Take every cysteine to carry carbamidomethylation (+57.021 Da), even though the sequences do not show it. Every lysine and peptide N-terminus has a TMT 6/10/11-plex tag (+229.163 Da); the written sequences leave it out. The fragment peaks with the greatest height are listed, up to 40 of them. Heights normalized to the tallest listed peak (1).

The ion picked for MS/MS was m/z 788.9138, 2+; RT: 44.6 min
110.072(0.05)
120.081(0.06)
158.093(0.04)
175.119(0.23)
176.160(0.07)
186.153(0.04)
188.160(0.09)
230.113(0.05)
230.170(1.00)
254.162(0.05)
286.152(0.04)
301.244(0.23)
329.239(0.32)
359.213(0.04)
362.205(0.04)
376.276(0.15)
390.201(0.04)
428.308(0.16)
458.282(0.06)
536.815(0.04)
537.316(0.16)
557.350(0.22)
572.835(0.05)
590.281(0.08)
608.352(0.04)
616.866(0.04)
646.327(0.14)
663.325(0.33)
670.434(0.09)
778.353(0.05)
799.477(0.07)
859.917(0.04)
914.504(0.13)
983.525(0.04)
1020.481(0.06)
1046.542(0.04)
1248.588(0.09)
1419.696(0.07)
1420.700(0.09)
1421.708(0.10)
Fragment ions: y1 = 175.119, y5 = 663.325, y6 = 778.353, y8 = 1020.481, y10 = 1248.588, b1 = 329.239, b2 = 428.308, b3 = 557.350, b4 = 670.434, b5 = 799.477, b6 = 914.504, y1-NH3 = 158.093, y2-NH3 = 286.152, a1 = 301.244, int(TQ) = 230.113, cleaved tag = 230.170
Leading candidate: VVELEDCVTQR (confident)
Mods: only the fixed ones
Chemical formula: C63[13C]4H114N17[15N]O23S
Calculated monoisotopic mass: 1575.8129 Da
Precursor error: +0.1 ppm
Matched intensity: 66%
Backbone bonds with an ion: 7 of 10
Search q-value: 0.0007
Source protein: Golgin subfamily A member 4 (Golga4, Q91VW5)
Residues: 1542-1552
Organism: Mus musculus
Observed mass: 1575.813 Da

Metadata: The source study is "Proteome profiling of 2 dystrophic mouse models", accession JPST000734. The sample analysed here came from Mus musculus. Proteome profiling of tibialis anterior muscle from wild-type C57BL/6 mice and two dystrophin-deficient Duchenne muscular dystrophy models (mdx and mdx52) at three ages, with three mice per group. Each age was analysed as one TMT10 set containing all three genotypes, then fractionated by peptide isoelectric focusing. Protein cleavage by trypsin. The mass spectrometer used was Q Exactive, with HCD as the fragmentation method.